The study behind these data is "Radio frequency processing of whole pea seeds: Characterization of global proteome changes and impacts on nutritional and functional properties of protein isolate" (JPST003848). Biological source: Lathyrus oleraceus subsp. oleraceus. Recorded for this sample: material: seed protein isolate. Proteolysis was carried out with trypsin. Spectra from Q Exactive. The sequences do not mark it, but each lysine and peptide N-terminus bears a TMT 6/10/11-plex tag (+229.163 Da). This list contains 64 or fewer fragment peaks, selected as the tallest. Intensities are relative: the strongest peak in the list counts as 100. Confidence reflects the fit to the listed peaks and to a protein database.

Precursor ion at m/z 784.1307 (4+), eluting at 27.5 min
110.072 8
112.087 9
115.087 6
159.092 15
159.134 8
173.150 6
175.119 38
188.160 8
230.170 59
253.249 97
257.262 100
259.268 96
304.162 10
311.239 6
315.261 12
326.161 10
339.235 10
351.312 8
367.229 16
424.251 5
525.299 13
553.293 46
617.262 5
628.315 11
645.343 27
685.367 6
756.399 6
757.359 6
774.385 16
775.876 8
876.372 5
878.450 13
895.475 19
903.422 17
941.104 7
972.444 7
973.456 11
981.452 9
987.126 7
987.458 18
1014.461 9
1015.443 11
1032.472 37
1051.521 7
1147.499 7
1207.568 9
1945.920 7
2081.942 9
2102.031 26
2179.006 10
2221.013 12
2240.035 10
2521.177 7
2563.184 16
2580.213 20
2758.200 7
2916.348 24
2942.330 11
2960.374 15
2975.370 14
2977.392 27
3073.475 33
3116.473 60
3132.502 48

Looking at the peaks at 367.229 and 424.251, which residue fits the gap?
The distance between the peaks is 57.022, which fits the residue mass of glycine (G), 57.021.

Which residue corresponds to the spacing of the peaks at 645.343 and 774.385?
A difference of 129.042 is observed; it matches glutamate (E), residue mass 129.043.

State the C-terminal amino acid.
R = arginine.

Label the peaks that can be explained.
110.07: imm(H)
112.09: imm(R-NH3)
159.09: imm(W)
175.12: y1
230.17: cleaved tag
304.16: y2
339.24: a1
367.23: b1
424.25: b2
525.30: a3
553.29: b3
628.32: y5-NH3
645.34: y5
757.36: y6-NH3
774.39: y6
878.45: b5-NH3
895.48: b5
903.42: y7
987.13: b20(3+)
987.46: b20(3+) 13C
1014.46: y8-H2O
1015.44: y8-NH3
1032.47: y8
1051.52: b13(2+)
1147.50: y9
2102.03: b13
2221.01: y16-H2O
2563.18: y18-H2O

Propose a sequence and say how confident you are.
HGEWRPSYEKEEDEEEGQRER [99%]